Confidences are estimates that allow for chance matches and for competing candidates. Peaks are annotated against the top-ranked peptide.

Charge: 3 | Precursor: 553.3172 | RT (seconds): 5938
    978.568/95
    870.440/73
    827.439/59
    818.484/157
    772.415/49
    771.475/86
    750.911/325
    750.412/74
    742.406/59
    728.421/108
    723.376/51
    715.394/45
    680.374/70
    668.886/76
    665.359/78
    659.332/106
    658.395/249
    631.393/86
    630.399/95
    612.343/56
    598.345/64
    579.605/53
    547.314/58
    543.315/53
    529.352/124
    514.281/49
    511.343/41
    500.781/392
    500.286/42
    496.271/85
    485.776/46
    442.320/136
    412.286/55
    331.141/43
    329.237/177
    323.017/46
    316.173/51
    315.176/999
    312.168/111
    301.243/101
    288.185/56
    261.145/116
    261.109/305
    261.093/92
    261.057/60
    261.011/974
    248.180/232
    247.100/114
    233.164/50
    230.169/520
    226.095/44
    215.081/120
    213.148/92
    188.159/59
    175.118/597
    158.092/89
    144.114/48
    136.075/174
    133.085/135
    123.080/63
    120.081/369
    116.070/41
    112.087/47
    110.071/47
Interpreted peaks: 175.118 -> y1 | 230.169 -> whole tag | 120.081 -> immonium F | 329.237 -> b1 | 442.320 -> b2 | 529.352 -> b3 | 301.243 -> a1 | 978.568 -> y8 | 158.092 -> y1-NH3 | 631.393 -> y5 | 665.359 -> y11++ | 680.374 -> b4 | 547.314 -> precursor-H2O+++ | 112.087 -> immonium R-NH3 | 511.343 -> b3-H2O
Top candidate: [+229.1629]-VLSEIFSPVLFR plus a sodium ion in place of a proton (+21.982 Da), site not determined - 90%
Taxon: Mus musculus

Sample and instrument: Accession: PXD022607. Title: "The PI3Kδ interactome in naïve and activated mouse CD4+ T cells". Source species: Mus musculus. Conditions of this sample: material: CD4+ T cell blasts; extract: streptavidin affinity purification; mixed: p110δ-AviTag vs control pull-down, unstimulated vs TCR-stimulated. Digestion enzyme: trypsin. Instrument: Q Exactive Plus; fragmentation: HCD.